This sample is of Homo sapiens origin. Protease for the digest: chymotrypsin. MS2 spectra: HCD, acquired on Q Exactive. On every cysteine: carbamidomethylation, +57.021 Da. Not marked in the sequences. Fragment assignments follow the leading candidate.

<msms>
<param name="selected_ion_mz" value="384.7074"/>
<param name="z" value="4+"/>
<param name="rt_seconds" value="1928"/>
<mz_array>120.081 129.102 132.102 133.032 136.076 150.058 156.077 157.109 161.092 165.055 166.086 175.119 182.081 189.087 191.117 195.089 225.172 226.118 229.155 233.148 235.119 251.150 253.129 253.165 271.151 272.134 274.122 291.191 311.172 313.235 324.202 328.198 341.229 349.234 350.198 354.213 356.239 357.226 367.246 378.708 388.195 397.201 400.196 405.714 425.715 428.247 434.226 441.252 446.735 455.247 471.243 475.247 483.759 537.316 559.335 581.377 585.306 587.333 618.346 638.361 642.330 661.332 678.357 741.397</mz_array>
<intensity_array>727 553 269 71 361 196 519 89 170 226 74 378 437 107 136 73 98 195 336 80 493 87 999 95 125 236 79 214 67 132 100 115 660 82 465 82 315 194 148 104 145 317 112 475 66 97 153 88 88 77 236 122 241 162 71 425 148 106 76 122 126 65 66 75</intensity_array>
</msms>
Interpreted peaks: 156.077 = y1+, 253.129 = y2+, 400.196 = y3+, 585.306 = b5+, 405.714 = b7++, 455.247 = b8++, 483.759 = b9++, 235.119 = y2-H2O+, 226.118 = b2-H2O+, 397.201 = b7-NH3++, 446.735 = b8-NH3++, 475.247 = b9-NH3++, 356.239 = KRA internal, 120.081 = F immonium
Assignment: DKRANPQVGVAFPH
Confidence: 99%
Modifications: none
Theoretical neutral mass: 1534.8005 Da
Error: +0.0 ppm
Backbone bonds with an ion: 7 of 13
Taxon: Homo sapiens